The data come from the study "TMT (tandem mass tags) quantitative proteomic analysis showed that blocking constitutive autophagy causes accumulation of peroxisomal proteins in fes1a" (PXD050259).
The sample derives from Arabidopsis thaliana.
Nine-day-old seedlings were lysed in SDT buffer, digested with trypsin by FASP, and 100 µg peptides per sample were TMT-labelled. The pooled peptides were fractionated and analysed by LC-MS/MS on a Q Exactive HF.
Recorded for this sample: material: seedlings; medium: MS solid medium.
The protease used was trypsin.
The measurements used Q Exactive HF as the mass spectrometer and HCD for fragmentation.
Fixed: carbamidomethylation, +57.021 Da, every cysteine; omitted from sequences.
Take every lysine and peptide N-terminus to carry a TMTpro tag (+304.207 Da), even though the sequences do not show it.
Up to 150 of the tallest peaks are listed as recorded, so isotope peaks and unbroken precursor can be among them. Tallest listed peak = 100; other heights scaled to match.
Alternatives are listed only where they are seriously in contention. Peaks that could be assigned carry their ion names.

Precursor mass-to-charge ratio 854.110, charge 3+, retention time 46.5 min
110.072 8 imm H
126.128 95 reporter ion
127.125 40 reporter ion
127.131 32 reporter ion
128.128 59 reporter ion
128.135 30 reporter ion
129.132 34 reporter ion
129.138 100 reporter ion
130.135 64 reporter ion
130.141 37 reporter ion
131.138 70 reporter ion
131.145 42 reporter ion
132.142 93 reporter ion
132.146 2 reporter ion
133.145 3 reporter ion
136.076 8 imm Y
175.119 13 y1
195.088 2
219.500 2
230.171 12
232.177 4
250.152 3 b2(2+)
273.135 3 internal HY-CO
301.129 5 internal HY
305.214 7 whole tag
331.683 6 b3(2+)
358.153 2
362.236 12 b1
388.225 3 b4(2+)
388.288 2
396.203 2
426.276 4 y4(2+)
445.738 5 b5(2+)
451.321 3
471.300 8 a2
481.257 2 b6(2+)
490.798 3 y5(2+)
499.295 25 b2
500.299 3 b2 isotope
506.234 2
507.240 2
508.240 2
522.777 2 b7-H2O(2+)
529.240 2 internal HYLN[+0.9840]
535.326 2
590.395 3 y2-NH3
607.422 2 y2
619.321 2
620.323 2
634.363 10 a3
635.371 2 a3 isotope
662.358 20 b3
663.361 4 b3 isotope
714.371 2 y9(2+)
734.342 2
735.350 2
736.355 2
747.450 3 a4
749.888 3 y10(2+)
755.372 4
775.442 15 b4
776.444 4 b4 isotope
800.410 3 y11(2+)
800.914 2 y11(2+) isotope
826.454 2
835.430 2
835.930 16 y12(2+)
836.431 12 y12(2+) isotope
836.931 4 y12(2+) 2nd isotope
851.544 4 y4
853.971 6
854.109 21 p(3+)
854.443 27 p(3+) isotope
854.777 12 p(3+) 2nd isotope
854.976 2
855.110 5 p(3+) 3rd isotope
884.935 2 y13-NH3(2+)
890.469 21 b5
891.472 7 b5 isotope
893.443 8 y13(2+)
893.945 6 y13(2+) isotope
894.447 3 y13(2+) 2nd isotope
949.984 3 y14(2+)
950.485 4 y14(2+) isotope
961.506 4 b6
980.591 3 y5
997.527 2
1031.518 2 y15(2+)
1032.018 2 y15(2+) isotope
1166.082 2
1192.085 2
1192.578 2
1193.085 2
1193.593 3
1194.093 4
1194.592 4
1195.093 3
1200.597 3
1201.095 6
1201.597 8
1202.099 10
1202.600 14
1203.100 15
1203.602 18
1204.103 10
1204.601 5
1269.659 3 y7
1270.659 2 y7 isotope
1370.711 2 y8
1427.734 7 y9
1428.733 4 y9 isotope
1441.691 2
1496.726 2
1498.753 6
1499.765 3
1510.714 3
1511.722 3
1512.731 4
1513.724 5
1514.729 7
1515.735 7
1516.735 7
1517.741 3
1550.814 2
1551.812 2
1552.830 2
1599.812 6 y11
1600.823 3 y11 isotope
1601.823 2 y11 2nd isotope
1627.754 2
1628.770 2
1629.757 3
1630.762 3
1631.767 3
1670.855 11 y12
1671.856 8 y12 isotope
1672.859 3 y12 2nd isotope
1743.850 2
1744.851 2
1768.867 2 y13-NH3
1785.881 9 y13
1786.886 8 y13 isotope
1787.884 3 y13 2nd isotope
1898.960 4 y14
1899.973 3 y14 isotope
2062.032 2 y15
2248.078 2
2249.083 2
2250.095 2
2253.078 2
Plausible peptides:
  GHYLN[+0.9840]ATAGTCEEMIKR (50%)
  GHYLN[+0.9840]ATAGTCEEMLKR (50%)
Leucine and isoleucine cannot be told apart here.
Precursor neutral mass: 2559.308 Da